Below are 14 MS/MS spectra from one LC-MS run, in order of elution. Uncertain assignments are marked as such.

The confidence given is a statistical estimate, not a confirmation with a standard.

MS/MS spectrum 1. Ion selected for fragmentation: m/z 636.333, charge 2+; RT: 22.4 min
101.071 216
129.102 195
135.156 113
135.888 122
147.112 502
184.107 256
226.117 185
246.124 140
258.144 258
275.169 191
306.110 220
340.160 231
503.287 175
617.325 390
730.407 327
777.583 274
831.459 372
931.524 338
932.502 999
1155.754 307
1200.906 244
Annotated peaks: y1 at 147.112 | y2 at 275.169 | y4 at 503.287 | y5 at 617.325 | y6 at 730.407 | y7 at 831.459 | y8 at 932.502 | b3 at 340.160 | y1-H2O at 129.102 | y2-NH3 at 258.144 | a2 at 184.107 | int. PQ at 226.117 | Imm-Q at 101.071
Interpretation: NPQTTLNQ(deam)VQK
Confidence: low, 50%
Runners-up: NPQTTLN(deam)QVQK - low, 40%; NPQTTLNQVQ(deam)K - very low, 5%

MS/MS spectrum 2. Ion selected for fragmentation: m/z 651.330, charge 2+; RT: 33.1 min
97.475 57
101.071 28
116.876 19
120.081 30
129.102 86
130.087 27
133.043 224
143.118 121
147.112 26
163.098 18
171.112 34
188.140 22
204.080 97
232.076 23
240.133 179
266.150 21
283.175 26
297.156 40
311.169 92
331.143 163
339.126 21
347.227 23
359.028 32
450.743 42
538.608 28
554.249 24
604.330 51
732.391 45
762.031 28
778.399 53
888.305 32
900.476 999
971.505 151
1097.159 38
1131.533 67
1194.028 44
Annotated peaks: y1 at 147.112 | y3 at 347.227 | y5 at 604.330 | y6 at 732.391 | y8 at 900.476 | y8 2+ at 450.743 | y9 at 971.505 | y10 at 1131.533 | b2 at 171.112 | b3 at 331.143 | y1-H2O at 129.102 | y1-NH3 at 130.087 | a2 at 143.118 | int. C(cam)A-CO at 204.080 | int. C(cam)A at 232.076 | int. APA at 240.133 | int. PAQ at 297.156 | Imm-Q at 101.071 | Imm-C(cam) at 133.043
Interpretation: GLC(cam)APAQAE(cam)SLK
Confidence: moderate, 75%

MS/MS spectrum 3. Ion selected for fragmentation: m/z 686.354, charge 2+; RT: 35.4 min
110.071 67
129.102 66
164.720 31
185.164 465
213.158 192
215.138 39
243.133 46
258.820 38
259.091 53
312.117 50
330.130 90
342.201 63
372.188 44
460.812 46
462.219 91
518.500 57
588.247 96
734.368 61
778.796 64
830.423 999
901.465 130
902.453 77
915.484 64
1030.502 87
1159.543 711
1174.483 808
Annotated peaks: y3 at 462.219 | y7 at 830.423 | y8 at 901.465 | y9 at 1030.502 | y10 at 1159.543 | b2 at 213.158 | b3 at 342.201 | y1-H2O at 129.102 | a2 at 185.164 | int. IE-CO at 215.138 | int. IE at 243.133 | int. EE at 259.091 | int. EEA-H2O at 312.117 | int. EEA at 330.130
Interpretation: VIEEAPSALEE(cam)K
Confidence: very low, 20%
Runners-up: VIEEAPSALE(cam)EK - very low, 20%

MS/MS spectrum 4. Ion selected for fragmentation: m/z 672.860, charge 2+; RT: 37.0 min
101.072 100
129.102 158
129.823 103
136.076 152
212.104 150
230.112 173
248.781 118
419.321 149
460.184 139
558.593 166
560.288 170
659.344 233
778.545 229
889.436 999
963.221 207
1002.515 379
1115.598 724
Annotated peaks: y5 at 659.344 | y7 at 889.436 | y8 at 1002.515 | y9 at 1115.598 | b2 at 230.112 | b2-H2O at 212.104 | a1 at 101.072
Interpretation: QTLIETQVE(cam)AR
Confidence: very low, 35%

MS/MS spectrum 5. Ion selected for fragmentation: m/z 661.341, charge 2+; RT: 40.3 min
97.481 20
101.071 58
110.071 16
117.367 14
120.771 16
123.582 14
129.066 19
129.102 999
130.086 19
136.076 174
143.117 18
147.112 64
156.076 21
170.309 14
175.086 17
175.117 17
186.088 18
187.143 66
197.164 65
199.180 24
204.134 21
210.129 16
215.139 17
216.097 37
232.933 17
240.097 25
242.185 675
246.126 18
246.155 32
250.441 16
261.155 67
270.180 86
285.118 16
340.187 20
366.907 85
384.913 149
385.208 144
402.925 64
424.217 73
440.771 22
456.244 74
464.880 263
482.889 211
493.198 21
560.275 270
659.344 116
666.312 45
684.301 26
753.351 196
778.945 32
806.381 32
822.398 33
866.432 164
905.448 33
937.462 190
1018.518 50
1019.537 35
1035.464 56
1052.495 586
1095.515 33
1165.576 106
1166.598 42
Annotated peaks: y1 at 147.112 | y2 at 261.155 | y3 at 424.217 | y5 at 666.312 | y6 at 753.351 | y7 at 866.432 | y8 at 937.462 | y9 at 1052.495 | y10 at 1165.576 | b2 at 270.180 | b3 at 385.208 | b4 at 456.244 | y1-NH3 at 130.086 | y9-NH3 at 1035.464 | a1 at 129.102 | a2 at 242.185 | int. SNQY at 493.198 | Imm-Q at 101.071 | Imm-Y at 136.076
Interpretation: (cam)-VIDALSNQYNK
Confidence: high, 85%
Formula: C57H92N16O20

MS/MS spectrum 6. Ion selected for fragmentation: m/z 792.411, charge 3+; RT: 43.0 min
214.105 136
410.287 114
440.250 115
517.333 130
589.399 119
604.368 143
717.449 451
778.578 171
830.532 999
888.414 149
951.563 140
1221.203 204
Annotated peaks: y5 at 517.333 | y6 at 604.368 | y7 at 717.449 | y8 at 830.532 | b8 at 888.414
Interpretation: KNNTTTNNNTNNDVIISGSILK
Confidence: low, 60%

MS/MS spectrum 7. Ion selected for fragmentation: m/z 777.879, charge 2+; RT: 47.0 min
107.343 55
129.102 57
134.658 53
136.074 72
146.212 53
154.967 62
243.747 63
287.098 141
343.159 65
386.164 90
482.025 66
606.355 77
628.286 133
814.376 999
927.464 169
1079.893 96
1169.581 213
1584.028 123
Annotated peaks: y7 at 814.376 | y8 at 927.464 | y10 at 1169.581 | b3 at 287.098 | b4 at 386.164 | b6 at 628.286 | int. NVE at 343.159
Interpretation: N(deam)GNVEIIPNEQGNR
Confidence: moderate, 80%
Runners-up: NGN(deam)VEIIPNEQGNR - very low, 10%

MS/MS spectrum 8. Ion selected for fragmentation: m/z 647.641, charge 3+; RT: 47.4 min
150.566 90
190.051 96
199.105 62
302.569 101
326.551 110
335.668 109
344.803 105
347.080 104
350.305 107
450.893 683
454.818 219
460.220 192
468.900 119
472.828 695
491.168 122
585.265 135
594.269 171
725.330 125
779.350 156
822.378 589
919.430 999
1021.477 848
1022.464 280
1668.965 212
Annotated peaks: none
Interpretation: unknown

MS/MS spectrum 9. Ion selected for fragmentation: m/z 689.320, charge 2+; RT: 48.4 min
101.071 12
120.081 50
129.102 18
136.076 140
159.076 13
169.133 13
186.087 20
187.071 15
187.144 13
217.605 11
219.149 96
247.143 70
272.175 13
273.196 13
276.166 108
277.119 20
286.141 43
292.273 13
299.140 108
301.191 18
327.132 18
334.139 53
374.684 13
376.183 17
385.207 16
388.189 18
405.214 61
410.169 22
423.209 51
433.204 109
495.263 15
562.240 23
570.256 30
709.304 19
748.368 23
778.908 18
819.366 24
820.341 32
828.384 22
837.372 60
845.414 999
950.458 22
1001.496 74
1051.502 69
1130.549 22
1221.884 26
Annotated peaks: y5 at 562.240 | y6 at 709.304 | y7 at 837.372 | y8 at 950.458 | y9 at 1051.502 | b2 at 327.132 | y1-H2O at 129.102 | y7-H2O at 819.366 | y7-NH3 at 820.341 | b3-H2O at 410.169 | a2 at 299.140 | Imm-Q at 101.071 | Imm-F at 120.081 | Imm-Y at 136.076
Interpretation: YYTIQFDNDAK
Confidence: moderate, 80%

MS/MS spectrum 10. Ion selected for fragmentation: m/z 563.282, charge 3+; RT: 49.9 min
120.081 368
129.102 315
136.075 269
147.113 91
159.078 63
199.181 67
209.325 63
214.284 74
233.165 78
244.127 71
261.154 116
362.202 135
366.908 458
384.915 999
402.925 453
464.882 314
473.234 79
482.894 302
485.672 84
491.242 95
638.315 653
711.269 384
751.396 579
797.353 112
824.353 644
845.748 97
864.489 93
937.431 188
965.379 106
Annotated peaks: y1 at 147.113 | y2 at 261.154 | y3 at 362.202 | y4 at 491.242 | y5 at 638.315 | y6 at 751.396 | y7 at 864.489 | b6 at 711.269 | b7 at 824.353 | b8 at 937.431 | y1-H2O at 129.102 | y2-NH3 at 244.127 | y4-H2O at 473.234 | Imm-F at 120.081
Interpretation: SQEHNN(deam)LLIFETNK
Confidence: low, 45%
Runners-up: SQEHN(deam)NLLIFETNK - very low, 30%; SQ(deam)EHNNLLIFETNK - very low, 20%
Protein: Uncharacterized protein (GSPATT00001876001, A0D718)

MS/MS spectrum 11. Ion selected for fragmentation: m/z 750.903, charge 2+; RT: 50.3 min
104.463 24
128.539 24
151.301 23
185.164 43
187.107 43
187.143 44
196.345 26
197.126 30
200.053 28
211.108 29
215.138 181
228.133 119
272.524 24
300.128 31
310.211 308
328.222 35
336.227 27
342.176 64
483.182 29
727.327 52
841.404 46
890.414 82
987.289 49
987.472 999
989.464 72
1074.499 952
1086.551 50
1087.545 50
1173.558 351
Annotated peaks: y7 at 890.414 | y8 at 987.472 | y9 at 1074.499 | y10 at 1173.558 | b2 at 215.138 | b3 at 328.222 | b2-H2O at 197.126 | b3-H2O at 310.211 | a2 at 187.143 | int. VS at 187.107
Interpretation: LTIVSPNETELER
Confidence: high, 85%
Formula: C64H109N17O24; Protein: Ribokinase (GSPATT00018377001, A0DM92)

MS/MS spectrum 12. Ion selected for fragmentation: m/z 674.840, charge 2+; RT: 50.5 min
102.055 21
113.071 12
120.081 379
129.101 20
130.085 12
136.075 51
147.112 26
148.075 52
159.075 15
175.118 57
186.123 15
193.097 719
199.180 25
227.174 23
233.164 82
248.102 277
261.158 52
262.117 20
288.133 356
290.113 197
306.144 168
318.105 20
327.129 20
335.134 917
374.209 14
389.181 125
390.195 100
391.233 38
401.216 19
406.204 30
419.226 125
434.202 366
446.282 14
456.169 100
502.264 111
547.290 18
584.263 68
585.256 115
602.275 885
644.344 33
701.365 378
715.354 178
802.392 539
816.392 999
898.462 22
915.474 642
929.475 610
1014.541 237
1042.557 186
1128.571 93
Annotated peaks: y1 at 147.112 | y3 at 390.195 | y5 at 602.275 | y6 at 715.354 | y7 at 802.392 | y8 at 915.474 | y9 at 1014.541 | b2 at 335.134 | b3 at 434.202 | b4 at 547.290 | y1-H2O at 129.101 | y1-NH3 at 130.085 | y5-H2O at 584.263 | b2-NH3 at 318.105 | a1 at 193.097 | a3 at 406.204 | int. PDN at 327.129 | int. PDNE at 456.169 | Imm-E at 102.055 | Imm-Y at 136.075
Interpretation: (cam)-YNVISLPDNEK
Confidence: moderate, 75%

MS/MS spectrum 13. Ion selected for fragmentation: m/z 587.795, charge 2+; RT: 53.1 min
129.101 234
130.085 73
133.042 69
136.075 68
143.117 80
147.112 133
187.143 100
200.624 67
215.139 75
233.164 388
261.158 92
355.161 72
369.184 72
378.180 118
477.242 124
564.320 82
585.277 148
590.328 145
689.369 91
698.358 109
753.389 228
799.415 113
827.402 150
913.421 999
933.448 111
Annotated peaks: y1 at 147.112 | y3 at 378.180 | y4 at 477.242 | y5 at 590.328 | y6 at 753.389 | y7 at 913.421 | b2 at 261.158 | y1-H2O at 129.101 | y1-NH3 at 130.085 | a2 at 233.164 | Imm-C(cam) at 133.042 | Imm-Y at 136.075
Interpretation: LFC(cam)YIVC(cam)AK as its M+1 isotope
Confidence: very high, 99%
Formula: C54H84N12O13S2; Protein: Uncharacterized protein (GSPATT00034918001, A0C3S2)

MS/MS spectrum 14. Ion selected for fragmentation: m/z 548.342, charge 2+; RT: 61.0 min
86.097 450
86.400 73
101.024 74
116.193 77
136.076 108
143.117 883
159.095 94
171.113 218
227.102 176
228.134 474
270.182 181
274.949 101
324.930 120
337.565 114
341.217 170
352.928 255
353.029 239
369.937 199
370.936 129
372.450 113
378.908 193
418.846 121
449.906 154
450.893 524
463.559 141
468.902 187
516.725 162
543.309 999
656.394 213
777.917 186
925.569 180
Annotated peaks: y4 at 543.309 | y5 at 656.394 | y8 at 925.569 | b2 at 171.113 | b3 at 228.134 | b4 at 341.217 | a2 at 143.117 | int. VGL at 270.182 | Imm-L/I at 86.097
Interpretation: AVGLVIPE(cam)IK
Confidence: moderate, 70%

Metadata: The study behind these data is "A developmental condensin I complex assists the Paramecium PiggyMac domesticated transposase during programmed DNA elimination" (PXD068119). The biological source of the sample is Paramecium tetraurelia. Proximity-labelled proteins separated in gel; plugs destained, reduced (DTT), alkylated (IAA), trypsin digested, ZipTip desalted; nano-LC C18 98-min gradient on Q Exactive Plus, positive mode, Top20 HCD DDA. Proteolysis was carried out with trypsin.